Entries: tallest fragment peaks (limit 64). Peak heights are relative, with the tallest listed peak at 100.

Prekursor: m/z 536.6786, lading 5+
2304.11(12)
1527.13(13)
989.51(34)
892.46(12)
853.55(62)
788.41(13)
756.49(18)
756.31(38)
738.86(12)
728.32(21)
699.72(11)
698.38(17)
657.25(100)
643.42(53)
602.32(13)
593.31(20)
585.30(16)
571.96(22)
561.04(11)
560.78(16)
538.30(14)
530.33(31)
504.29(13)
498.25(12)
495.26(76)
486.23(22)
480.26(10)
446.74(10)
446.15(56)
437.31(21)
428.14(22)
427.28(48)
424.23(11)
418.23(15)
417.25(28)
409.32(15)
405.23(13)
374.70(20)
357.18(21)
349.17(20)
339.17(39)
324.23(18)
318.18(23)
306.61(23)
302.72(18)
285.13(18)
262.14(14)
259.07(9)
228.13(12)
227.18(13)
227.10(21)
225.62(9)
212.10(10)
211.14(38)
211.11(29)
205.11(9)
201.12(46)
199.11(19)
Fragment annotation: {"201.12": "a2", "211.11": "b2-H2O", "262.14": "y2", "339.17": "b3-H2O", "349.17": "y3", "357.18": "b3", "405.23": "internal-PGHI", "418.23": "y7 2+", "446.74": "y8 2+", "486.23": "y4", "495.26": "y9 2+", "504.29": "internal-PGHIV", "560.78": "y10 2+", "585.30": "y5", "593.31": "b11-H2O 2+", "602.32": "b11 2+", "698.38": "y6", "738.86": "y13 2+", "788.41": "y14 2+", "892.46": "y8", "989.51": "y9"}
Suggested sequence: EVQPETGIIHVVEQMPGHIVHSDK
How sure: 99%
Could also be: none in contention
Modified residues: none
Share of listed intensity explained: 35%
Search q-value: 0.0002
Organism: Caenorhabditis elegans
Order taken from the database: E1-Q3, P4-H10, V12-Q14, D23-K24

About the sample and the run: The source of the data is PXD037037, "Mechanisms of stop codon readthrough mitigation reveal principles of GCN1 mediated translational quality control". Organisms in this study: Caenorhabditis elegans and Homo sapiens. For digestion, trypsin was used. Mass spectrometer: Q Exactive HF. Fragmentation method: HCD.